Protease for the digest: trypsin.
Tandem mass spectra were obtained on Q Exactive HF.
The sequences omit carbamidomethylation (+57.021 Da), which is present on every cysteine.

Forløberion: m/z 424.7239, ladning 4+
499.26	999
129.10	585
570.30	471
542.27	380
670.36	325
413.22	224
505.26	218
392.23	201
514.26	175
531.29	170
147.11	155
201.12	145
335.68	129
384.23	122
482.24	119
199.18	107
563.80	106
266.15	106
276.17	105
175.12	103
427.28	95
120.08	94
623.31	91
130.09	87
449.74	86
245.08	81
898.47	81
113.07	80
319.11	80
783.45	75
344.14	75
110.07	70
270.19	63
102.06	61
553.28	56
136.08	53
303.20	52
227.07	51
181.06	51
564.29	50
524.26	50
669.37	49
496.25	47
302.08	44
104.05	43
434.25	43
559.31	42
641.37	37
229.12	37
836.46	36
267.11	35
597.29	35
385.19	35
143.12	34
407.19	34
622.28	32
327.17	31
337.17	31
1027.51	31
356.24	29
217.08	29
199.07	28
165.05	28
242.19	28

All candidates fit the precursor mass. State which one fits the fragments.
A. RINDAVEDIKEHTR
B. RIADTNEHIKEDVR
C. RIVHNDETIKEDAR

Candidate A: RINDAVEDIKEHTR. The number of matched b and y ions is 18 for A, 3 for B and 2 for C.

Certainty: 0.99
Peak assignments:
  499.26 b4
  570.30 b5
  542.27 y4
  670.36 y5
  413.22 y3
  392.23 y6²⁺
  514.26 y8²⁺
  201.12 int. VE-CO
  335.68 y5²⁺
  384.23 b3
  482.24 b4-NH3
  563.80 y9²⁺
  276.17 y2
  175.12 y1
  449.74 y7²⁺
  245.08 int. ED
  898.47 y7
  783.45 y6
  344.14 int. VED
  110.07 Imm-H
  270.19 b2
  102.06 Imm-E
  553.28 b5-NH3
  227.07 int. ED-H2O
  524.26 y4-H2O
  669.37 b6
  496.25 int. KEHT
  641.37 a6
  229.12 int. VE
  327.17 y5-NH3²⁺
  1027.51 y8
  356.24 a3
  217.08 int. ED-CO